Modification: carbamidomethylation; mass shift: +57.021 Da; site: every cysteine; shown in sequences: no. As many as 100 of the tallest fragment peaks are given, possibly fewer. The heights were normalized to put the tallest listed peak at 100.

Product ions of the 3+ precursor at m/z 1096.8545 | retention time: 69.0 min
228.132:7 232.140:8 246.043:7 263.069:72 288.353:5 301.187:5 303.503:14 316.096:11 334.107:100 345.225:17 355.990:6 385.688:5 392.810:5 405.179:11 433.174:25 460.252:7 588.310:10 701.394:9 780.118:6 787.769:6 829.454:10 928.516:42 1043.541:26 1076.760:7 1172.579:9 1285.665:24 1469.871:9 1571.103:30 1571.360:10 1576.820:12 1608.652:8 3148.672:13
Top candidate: DM[Oxidation]AVATGGIVFGDEADM[Oxidation]YKLEDVQLQDLGR, probability 90%
Mods: oxidation on M2 and oxidation on M17 | Formula: C140H222N36O51S2 | Precursor error: +2.8 ppm | Intensity explained: 75% | Bond coverage: 14 of 29 | Taxon: Schistosoma mansoni | Precursor neutral mass: 3287.542 Da | Order taken from the database: D1-M2, A5-M17, Y18-K19, G29-R30
Identified fragments:
m/z 228.132: internal VQ
m/z 232.140: y_2
m/z 263.069: b_2
m/z 316.096: b_3-H2O
m/z 334.107: b_3
m/z 345.225: y_3
m/z 405.179: a_4
m/z 433.174: b_4
m/z 460.252: y_4
m/z 588.310: y_5
m/z 701.394: y_6
m/z 829.454: y_7
m/z 928.516: y_8
m/z 1043.541: y_9
m/z 1172.579: y_10
m/z 1285.665: y_11
m/z 1576.820: y_13

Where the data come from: Source species: Schistosoma mansoni. Recorded for this sample: material: esophageal fragment; time: adult, 45 days after mouse infection. Proteins were subjected to digestion with trypsin.